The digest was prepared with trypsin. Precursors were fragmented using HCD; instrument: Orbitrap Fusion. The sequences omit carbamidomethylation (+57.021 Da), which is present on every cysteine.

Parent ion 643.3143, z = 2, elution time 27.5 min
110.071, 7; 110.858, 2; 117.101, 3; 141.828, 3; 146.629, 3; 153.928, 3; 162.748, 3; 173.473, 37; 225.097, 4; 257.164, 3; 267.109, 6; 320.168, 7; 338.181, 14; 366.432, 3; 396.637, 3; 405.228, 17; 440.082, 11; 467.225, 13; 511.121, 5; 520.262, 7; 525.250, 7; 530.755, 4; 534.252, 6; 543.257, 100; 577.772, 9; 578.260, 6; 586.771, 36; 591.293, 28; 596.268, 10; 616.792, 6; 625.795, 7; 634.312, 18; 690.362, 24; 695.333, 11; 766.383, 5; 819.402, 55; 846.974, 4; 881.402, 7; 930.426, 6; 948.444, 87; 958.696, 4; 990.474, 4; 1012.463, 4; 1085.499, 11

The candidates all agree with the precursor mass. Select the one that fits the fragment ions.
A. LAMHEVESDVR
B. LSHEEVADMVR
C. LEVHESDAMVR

It's B: LSHEEVADMVR.

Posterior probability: 0.99
Marked peaks: 110.07 = imm. H; 225.10 = int. SH; 257.16 = y2-NH3; 267.11 = int. HE; 320.17 = b3-H2O; 338.18 = b3; 405.23 = y3; 467.23 = b4; 520.26 = y4; 534.25 = y9-H2O²⁺; 543.26 = y9²⁺; 577.77 = y10-H2O²⁺; 578.26 = b5-H2O; 586.77 = y10²⁺; 591.29 = y5; 596.27 = b5; 634.31 = precursor-H2O²⁺; 690.36 = y6; 695.33 = b6; 766.38 = b7; 819.40 = y7; 881.40 = b8; 930.43 = y8-H2O; 948.44 = y8; 1085.50 = y9